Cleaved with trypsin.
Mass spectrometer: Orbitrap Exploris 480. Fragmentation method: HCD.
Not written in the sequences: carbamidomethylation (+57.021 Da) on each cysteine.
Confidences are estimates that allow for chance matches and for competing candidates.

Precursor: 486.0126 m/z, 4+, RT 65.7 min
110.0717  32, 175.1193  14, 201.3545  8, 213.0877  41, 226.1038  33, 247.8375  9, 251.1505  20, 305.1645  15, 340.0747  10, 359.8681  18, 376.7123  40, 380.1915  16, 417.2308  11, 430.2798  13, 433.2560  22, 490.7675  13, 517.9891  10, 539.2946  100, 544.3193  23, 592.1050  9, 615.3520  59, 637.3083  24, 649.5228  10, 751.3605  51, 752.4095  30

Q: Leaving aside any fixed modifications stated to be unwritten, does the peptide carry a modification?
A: Negative.

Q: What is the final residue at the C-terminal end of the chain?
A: Arginine (R)

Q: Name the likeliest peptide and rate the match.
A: LHEWANIPDLHANALAR, 99%

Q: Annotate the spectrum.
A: 110.0717 imm H, 175.1193 y1, 213.0877 internal PD, 251.1505 b2, 359.8681 y10^3, 376.7123 y7^2, 380.1915 b3, 430.2798 y4, 433.2560 y8^2, 490.7675 y9^2, 539.2946 y10^2, 544.3193 y5, 615.3520 y6, 637.3083 b5, 751.3605 b6, 752.4095 y7

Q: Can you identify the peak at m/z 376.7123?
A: That's y7^2 at m/z 376.7123, in other words the last 7 residues (HANALAR), charge 2+.

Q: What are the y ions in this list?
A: y1, y4, y5, y6, y7, y8, y9 and y10.